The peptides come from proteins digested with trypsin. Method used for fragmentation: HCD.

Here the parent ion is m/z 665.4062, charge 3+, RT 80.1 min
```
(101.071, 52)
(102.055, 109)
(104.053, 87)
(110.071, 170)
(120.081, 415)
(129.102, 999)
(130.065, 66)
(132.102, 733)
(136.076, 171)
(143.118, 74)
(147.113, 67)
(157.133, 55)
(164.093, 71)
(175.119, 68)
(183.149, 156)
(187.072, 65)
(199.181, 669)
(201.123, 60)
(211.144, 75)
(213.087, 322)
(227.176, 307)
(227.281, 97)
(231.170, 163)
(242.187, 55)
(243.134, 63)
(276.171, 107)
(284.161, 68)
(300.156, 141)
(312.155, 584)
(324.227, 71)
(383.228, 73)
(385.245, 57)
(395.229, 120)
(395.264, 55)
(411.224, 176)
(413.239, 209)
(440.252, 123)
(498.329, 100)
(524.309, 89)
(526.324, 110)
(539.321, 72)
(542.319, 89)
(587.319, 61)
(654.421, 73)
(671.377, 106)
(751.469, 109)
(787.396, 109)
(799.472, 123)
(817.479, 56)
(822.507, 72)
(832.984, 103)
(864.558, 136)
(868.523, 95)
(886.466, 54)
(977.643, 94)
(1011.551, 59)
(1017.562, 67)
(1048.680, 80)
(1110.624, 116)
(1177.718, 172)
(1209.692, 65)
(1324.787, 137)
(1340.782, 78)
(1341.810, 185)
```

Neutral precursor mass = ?
It comes to 1993.197 Da, via (m/z − 1.00728) × 3.

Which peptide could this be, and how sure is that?
1. ILEGLKPILAEFKPDVVL: 99%

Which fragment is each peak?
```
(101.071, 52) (n/a)
(102.055, 109) (imm. E)
(104.053, 87) (n/a)
(110.071, 170) (n/a)
(120.081, 415) (imm. F)
(129.102, 999) (n/a)
(130.065, 66) (n/a)
(132.102, 733) (y1)
(136.076, 171) (n/a)
(143.118, 74) (n/a)
(147.113, 67) (n/a)
(157.133, 55) (n/a)
(164.093, 71) (n/a)
(175.119, 68) (n/a)
(183.149, 156) (internal PI-CO)
(187.072, 65) (internal EG)
(199.181, 669) (a2)
(201.123, 60) (n/a)
(211.144, 75) (internal PI)
(213.087, 322) (internal PD)
(227.176, 307) (b2)
(227.281, 97) (n/a)
(231.170, 163) (y2)
(242.187, 55) (internal LK)
(243.134, 63) (internal LE)
(276.171, 107) (internal FK)
(284.161, 68) (n/a)
(300.156, 141) (internal LEG)
(312.155, 584) (internal PDV)
(324.227, 71) (internal PIL)
(383.228, 73) (n/a)
(385.245, 57) (a4)
(395.229, 120) (b4-H2O)
(395.264, 55) (internal PILA)
(411.224, 176) (internal PDVV)
(413.239, 209) (b4)
(440.252, 123) (internal KPDV)
(498.329, 100) (a5)
(524.309, 89) (y5-H2O)
(526.324, 110) (b5)
(539.321, 72) (n/a)
(542.319, 89) (y5)
(587.319, 61) (n/a)
(654.421, 73) (b6)
(671.377, 106) (internal PILAEF)
(751.469, 109) (b7)
(787.396, 109) (n/a)
(799.472, 123) (y7-H2O)
(817.479, 56) (y7)
(822.507, 72) (n/a)
(832.984, 103) (b15++)
(864.558, 136) (b8)
(868.523, 95) (n/a)
(886.466, 54) (n/a)
(977.643, 94) (b9)
(1011.551, 59) (n/a)
(1017.562, 67) (y9)
(1048.680, 80) (b10)
(1110.624, 116) (n/a)
(1177.718, 172) (b11)
(1209.692, 65) (n/a)
(1324.787, 137) (b12)
(1340.782, 78) (y12)
(1341.810, 185) (n/a)
```

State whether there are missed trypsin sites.
No missed cleavages.

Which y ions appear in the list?
y1, y2, y5, y7, y9 and y12.